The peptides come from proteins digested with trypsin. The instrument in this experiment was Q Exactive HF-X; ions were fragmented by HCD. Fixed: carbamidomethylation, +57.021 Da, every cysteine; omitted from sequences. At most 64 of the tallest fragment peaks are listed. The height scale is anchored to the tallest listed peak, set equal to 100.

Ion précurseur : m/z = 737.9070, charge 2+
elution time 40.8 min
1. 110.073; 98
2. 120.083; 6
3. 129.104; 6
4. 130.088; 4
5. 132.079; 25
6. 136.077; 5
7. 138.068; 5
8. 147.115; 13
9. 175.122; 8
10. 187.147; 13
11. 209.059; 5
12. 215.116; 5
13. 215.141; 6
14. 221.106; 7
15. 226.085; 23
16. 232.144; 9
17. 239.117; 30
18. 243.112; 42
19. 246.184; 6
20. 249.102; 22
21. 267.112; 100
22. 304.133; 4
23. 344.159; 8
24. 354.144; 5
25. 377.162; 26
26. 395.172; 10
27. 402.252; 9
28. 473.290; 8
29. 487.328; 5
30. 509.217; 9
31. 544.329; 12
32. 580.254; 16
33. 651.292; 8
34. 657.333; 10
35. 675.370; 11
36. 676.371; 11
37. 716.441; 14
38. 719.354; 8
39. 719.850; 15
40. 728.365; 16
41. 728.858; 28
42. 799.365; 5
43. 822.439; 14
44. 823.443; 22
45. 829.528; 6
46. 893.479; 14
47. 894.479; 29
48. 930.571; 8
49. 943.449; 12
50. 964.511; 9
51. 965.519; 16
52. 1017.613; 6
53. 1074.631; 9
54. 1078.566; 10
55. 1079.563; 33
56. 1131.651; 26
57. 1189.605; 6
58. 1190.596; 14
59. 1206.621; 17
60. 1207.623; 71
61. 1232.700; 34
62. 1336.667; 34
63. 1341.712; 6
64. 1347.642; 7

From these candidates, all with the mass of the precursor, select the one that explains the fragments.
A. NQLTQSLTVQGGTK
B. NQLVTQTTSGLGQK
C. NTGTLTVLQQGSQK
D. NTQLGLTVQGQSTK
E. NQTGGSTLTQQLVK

The answer is E. Matched b and y fragment ions: 3 for A, 3 for B, 1 for C, 3 for D and 12 for E.

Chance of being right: 99%
Fragment matches: y1-H2O (129.104), y1-NH3 (130.088), y1 (147.115), a2 (215.116), b2-NH3 (226.085), b2 (243.112), y2 (246.184), b3 (344.159), y4 (487.328), y6 (716.441), y7 (829.528), y8 (930.571), y9 (1017.613), y10 (1074.631), y11 (1131.651), y12 (1232.700)